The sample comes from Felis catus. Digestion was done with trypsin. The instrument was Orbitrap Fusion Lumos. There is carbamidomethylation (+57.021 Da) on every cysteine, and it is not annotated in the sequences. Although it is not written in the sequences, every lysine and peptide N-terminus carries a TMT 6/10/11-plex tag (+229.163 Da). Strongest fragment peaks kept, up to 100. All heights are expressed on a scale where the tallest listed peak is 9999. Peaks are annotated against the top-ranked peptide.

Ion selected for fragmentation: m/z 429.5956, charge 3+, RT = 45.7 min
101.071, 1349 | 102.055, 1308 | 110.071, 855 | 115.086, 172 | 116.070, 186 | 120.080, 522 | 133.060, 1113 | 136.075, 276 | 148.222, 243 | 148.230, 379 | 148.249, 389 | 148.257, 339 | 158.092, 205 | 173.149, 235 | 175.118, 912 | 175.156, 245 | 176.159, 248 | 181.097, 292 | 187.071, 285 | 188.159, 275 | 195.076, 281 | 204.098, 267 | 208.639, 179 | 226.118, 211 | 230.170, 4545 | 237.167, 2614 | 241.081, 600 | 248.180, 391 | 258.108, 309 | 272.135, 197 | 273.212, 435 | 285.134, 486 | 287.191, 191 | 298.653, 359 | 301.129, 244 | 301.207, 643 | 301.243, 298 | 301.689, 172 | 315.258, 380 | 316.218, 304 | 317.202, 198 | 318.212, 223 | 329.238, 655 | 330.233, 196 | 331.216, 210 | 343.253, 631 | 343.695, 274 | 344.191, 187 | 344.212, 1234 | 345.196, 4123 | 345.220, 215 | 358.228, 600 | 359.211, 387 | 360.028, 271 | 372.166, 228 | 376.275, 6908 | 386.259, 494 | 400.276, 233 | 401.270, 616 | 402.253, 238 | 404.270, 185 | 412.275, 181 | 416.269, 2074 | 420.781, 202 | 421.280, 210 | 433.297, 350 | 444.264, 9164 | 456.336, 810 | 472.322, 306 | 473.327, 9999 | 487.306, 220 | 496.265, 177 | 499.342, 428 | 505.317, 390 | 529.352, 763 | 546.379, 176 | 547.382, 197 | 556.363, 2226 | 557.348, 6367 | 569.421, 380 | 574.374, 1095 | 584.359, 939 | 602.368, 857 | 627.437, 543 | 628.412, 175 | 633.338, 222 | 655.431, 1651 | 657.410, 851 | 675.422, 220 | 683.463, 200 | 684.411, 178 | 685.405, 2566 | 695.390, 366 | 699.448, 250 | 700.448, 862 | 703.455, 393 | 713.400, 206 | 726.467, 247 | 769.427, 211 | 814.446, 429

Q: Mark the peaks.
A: 376.28 is y1 | 473.33 is y2 | 237.17 is y2²⁺ | 602.37 is y3 | 301.69 is y3²⁺ | 345.20 is b1 | 444.26 is b2 | 557.35 is b3 | 685.41 is b4 | 814.45 is b5 | 584.36 is y3-H2O | 713.40 is y4-NH3 | 317.20 is a1 | 416.27 is a2 | 529.35 is a3 | 657.41 is a4 | 258.11 is internal QE | 101.07 is imm. Q | 102.06 is imm. E | 230.17 is intact tag

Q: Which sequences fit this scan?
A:
#1 DVLQEPK (95%)

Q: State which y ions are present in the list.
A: y1, y2 and y3.

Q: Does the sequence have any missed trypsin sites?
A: Count: 0.

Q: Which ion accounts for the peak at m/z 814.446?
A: At m/z 814.446 the ion is b5, which denotes the first 5 residues (DVLQE), charge 1+.